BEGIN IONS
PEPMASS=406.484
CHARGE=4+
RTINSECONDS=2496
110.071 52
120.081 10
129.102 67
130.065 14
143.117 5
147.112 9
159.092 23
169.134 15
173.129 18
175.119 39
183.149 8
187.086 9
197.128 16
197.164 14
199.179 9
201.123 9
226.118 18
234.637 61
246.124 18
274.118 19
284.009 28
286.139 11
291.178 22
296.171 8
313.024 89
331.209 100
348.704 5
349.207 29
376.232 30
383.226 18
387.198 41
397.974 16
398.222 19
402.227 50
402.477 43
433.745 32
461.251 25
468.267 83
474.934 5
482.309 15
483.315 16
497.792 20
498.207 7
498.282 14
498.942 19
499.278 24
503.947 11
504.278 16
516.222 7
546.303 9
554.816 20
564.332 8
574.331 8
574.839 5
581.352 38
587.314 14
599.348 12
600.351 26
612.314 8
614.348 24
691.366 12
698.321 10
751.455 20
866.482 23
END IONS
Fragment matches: 110.071 is imm H | 159.092 is imm W | 173.129 is internal-LS-CO | 175.119 is y1 | 201.123 is internal-LS | 234.637 is y4^2 | 246.124 is internal-SW-CO | 274.118 is internal-SW | 286.139 is internal-DGI | 291.178 is y5^2 | 331.209 is y3 | 376.232 is y7^2 | 402.227 is p-NH3^4 | 402.477 is p-NH3^4 iso1 | 433.745 is y8^2 | 461.251 is y12^3 | 468.267 is y4 | 497.792 is y9^2 | 498.942 is y13^3 | 499.278 is y13^3 iso1 | 546.303 is y10-NH3^2 | 554.816 is y10^2 | 564.332 is y5-NH3 | 581.352 is y5 | 612.314 is b5-NH3 | 691.366 is y12^2 | 751.455 is y7 | 866.482 is y8
Candidate peptides:
- KLSWNKDGILHGVR 0.99
Modified residues: none
Chemical formula: C73H119N23O19
Theoretical neutral mass: 1621.9053 Da
Share of listed intensity explained: 57%
Backbone bonds with an ion: 10 of 13
Species: Homo sapiens
Precursor neutral mass: 1621.907 Da

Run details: The analysed material came from Homo sapiens. Fragmentation by HCD.